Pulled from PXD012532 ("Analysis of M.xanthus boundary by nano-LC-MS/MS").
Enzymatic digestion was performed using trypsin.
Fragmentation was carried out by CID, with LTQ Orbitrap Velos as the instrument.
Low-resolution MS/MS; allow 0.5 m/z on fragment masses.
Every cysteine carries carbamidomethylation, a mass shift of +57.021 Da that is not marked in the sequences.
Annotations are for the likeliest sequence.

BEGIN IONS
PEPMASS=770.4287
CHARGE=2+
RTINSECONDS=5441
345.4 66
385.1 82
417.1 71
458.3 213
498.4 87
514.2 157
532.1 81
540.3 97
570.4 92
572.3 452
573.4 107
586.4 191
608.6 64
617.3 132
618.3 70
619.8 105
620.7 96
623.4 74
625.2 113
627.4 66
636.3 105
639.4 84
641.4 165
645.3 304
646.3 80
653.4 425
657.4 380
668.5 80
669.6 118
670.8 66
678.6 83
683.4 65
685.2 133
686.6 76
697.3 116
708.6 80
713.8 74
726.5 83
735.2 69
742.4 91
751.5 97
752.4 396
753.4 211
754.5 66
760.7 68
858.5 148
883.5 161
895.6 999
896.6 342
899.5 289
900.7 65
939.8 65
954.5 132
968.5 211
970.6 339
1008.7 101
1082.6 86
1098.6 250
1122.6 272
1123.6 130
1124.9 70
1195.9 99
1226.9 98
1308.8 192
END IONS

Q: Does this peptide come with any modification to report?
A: No, none to report.

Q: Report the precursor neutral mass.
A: Take the m/z, subtract 1.00728, multiply what remains by 2, and you get 1538.843 Da.

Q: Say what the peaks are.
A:
345.4 → y3 +LGR
458.3 → y4 +L
586.4 → y5 +Q
657.4 → y6 +A
899.5 → y8 +EL
970.6 → y9 +A
1098.6 → y10 +Q
678.6 → y13 2+ +EGA
713.8 → y14 2+ +A
570.4 → b6
641.4 → b7 +A
883.5 → b9 +EL
954.5 → b10 +A
1082.6 → b11 +Q
1308.8 → b13 +LL
639.4 → y6-H2O
623.4 → b7-H2O
752.4 → b8-H2O
742.4 → a8
900.7 → y8 isotope

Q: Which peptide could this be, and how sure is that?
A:
* IAEGAQAELAQLLGR 0.99

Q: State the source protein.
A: CRM domain-containing protein (MXAN_1105, Q1DDA8), residues 65 to 79.

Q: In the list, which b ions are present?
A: b6, b7, b9, b10, b11 and b13.